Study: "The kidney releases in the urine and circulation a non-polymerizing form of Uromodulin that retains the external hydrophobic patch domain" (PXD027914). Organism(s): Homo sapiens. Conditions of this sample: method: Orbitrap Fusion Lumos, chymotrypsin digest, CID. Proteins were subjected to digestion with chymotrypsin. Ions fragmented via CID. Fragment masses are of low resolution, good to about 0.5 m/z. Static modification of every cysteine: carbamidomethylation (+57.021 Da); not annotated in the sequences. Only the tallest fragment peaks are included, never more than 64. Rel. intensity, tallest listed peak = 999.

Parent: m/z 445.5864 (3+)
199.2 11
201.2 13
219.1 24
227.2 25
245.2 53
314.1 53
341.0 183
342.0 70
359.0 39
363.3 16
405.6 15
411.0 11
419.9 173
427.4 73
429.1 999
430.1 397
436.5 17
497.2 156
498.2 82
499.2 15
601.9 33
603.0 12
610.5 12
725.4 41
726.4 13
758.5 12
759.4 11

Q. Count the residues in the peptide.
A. A total of 13 residues.

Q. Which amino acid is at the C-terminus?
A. That is asparagine (N).

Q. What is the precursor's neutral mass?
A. Multiplying (m/z − 1.00728) by 3 gives a neutral mass of 1333.737 Da.

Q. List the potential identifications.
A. TKAPVDLLGVAHN
Estimated confidence: high, 99%
Competing matches: none in contention

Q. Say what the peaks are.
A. 341.0 = y3, 419.9 = y8++ or b8++, 497.2 = y5 or b5, 725.4 = b7, 601.9 = b12++, 726.4 = b7 iso1

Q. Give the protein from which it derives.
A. Complement C4-A (C4A, P0C0L4), residues 1203 to 1215.